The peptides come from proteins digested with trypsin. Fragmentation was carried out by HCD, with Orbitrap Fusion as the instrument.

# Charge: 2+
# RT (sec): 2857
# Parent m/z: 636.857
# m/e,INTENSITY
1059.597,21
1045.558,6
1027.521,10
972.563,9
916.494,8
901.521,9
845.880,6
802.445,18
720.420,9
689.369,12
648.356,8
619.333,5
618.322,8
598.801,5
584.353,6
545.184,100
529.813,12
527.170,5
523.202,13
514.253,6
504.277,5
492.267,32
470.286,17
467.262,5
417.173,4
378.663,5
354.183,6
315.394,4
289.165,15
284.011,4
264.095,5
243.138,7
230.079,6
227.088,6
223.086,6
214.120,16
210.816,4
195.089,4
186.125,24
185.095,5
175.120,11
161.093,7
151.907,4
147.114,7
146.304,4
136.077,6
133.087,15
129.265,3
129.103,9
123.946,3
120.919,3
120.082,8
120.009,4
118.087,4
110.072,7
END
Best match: NVSAVLAITDNR (prob. 0.99)
Calculated mass: 1271.6834 Da | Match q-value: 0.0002 | Neutral mass: 1271.699 Da | Order taken from the database: N1-V2, I8-D10
Explained peaks:
* 175.12 = y1
* 186.13 = a2
* 214.12 = b2
* 289.17 = y2
* 354.18 = b4-H2O
* 584.35 = b6
* 618.32 = y5
* 689.37 = y6
* 802.45 = y7
* 901.52 = y8
* 972.56 = y9
* 1059.60 = y10